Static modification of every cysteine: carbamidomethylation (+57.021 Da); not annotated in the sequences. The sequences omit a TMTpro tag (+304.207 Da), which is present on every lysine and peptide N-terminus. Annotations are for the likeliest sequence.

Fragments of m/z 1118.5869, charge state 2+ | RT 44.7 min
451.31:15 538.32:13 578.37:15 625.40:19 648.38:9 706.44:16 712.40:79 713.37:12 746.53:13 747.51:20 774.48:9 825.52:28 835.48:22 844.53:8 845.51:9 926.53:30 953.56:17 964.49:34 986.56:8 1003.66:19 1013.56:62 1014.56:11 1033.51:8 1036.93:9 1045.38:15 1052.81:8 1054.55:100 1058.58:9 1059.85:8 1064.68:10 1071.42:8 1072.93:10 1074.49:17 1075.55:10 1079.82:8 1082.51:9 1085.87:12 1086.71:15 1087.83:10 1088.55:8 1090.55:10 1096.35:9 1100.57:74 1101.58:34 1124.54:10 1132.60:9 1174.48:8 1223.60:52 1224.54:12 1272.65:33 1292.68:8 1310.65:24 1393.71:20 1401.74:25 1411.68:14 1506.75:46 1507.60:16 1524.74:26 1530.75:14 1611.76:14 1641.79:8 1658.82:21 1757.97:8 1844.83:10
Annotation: y(2) +SK = 538.32; y(3) +S = 625.40; y(4) +S = 712.40; y(5) +I = 825.52; y(6) +T = 926.53; y(7) +S = 1013.56; y(9) +CV = 1272.65; y(10) +E = 1401.74; y(11) +E = 1530.75; y(12) +Q = 1658.82; y(13) +V = 1757.97; y(14) +S = 1844.83; b(3) +SSV = 578.37; b(4) +Q = 706.44; b(5) +E = 835.48; b(6) +E = 964.49; b(7) +C = 1124.54; b(8) +V = 1223.60; b(9) +S = 1310.65; b(10) +T = 1411.68; b(11) +I = 1524.74; b(12) +S = 1611.76; y(12)-NH3 = 1641.79; b(9)-H2O = 1292.68; b(10)-H2O = 1393.71; b(11)-H2O = 1506.75; y(1) or a(2) = 451.31; y(4) 13C = 713.37; y(7) 13C = 1014.56; b(8) 13C = 1224.54; b(11)-H2O 13C = 1507.60
Potential peptides:
1. SSVQEECVSTISSSK, 99%
Mods: only the fixed ones; Molecular formula: C80[13C]14H160N20[15N]4O35S; Calculated mass: 2235.1550 Da; Precursor error: +1.9 ppm; Intensity explained: 58%; Bonds covered: 13 of 14; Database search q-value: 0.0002; Taxon: Homo sapiens; Neutral mass: 2235.159 Da; Residues the ladder does not order: S14-K15

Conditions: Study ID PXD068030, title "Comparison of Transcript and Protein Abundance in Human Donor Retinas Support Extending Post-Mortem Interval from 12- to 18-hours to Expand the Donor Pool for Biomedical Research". Source organism: Homo sapiens. The sample: material: retina (macular punch inferior to fovea); mixed in multiplex: post-mortem interval 12 h and 18 h, 7 donors; fraction: high pH fraction 21% acetonitrile. Digestion was done with trypsin. Mass spectrometer: Orbitrap Eclipse. Fragmentation method: CID. Fragments were measured at unit resolution, so match them within 0.5 m/z.